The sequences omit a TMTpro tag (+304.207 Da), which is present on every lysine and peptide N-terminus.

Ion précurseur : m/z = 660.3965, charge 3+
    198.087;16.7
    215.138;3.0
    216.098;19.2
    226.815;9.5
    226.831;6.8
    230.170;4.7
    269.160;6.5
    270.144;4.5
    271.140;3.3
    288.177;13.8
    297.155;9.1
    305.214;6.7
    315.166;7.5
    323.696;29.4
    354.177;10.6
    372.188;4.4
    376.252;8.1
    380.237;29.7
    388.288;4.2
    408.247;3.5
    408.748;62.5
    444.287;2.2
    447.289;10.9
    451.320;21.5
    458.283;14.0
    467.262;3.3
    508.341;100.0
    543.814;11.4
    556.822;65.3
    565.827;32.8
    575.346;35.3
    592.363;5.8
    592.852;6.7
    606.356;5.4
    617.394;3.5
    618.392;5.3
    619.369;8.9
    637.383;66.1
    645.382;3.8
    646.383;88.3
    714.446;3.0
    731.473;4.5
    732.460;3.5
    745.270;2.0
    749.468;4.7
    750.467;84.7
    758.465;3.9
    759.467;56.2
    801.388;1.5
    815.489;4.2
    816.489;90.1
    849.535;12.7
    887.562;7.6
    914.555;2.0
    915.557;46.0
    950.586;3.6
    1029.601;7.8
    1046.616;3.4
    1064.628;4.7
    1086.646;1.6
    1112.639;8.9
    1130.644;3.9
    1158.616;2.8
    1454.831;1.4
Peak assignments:
| m/z | ion |
|---|---|
| 508.341 | y2 |
| 816.489 | b6 |
| 646.383 | b4 |
| 750.467 | y4 |
| 637.383 | y3 |
| 759.467 | b5 |
| 915.557 | b7 |
| 575.346 | b3 |
| 451.320 | y1 |
| 216.098 | NT internal |
| 198.087 | NT-H2O internal |
| 849.535 | y5 |
| 447.289 | b2 |
| 297.155 | VNT-H2O internal |
| 619.369 | y3-H2O |
| 1112.639 | b9-H2O |
| 376.252 | b1 |
| 1029.601 | b8 |
| 887.562 | a7 |
| 315.166 | VNT internal |
| 305.214 | whole tag |
| 618.392 | a4 |
| 1064.628 | y7 |
| 731.473 | a5 |
| 372.188 | GVNT internal |
| 1130.644 | b9 |
| 950.586 | y6 |
| 732.460 | y4-H2O |
| 1046.616 | y7-H2O |
| 271.140 | AQA internal |
Candidates, best first:
#1 AAQALGVNTVLEGK 0.99
Monoisotopic mass: 1978.1708 Da
Matched intensity: 67%
Bond coverage: 13 of 13
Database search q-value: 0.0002
Order not fixed by the main ion series: none

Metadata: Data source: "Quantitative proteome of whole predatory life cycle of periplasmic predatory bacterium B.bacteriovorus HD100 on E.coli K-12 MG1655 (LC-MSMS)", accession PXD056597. The origin of the sample is Bdellovibrio bacteriovorus HD100. The sample: strain: HD100 and K-12 MG1655; material: cell pellet; genotype: wild type; medium: Ca/HEPES buffer. Proteins were subjected to digestion with trypsin. Acquisition was done on Orbitrap Fusion Lumos.